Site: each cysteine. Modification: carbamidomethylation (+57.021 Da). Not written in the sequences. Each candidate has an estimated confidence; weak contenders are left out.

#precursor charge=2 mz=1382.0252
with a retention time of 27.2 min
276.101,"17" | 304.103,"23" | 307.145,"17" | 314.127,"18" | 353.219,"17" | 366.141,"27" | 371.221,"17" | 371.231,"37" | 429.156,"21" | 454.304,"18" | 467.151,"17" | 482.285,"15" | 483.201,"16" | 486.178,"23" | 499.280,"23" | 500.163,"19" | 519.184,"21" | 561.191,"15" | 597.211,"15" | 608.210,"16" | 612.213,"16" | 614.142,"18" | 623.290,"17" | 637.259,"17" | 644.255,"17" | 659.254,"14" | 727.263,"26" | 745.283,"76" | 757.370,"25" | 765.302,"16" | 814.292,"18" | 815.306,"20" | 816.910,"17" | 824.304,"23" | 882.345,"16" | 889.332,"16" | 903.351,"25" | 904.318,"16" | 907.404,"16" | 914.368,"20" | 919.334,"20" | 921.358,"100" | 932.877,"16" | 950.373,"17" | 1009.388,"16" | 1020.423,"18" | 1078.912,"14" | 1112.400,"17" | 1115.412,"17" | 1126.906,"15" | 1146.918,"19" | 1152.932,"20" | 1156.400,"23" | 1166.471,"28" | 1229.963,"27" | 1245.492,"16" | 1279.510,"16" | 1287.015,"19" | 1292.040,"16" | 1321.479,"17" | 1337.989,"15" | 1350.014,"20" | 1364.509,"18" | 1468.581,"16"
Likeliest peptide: EKLQEEGGGS[+79.9663]DEEETGSPSEDGMQSA [30%]; else EKLQEEGGGSDEEETGS[+79.9663]PSEDGMQSA [30%]; else EKLQEEGGGSDEEET[+79.9663]GSPSEDGMQSA [10%]
The site of the modification is ambiguous.
Neutral mass: 2762.036 Da
Peak annotations (top candidate):
* 353.219 = b3-H2O
* 371.231 = b3
* 499.280 = b4
* 757.370 = b6
* 824.304 = y8
* 903.351 = y9-H2O
* 904.318 = y9-NH3
* 921.358 = y9
* 1126.906 = b21-H2O^2+
* 1166.471 = y12
* 1229.963 = b23^2+
* 1321.479 = b12-H2O

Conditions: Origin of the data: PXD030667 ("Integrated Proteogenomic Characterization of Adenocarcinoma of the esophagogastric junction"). Material from Homo sapiens was analysed. Digest: trypsin. MS instrument: autoflex.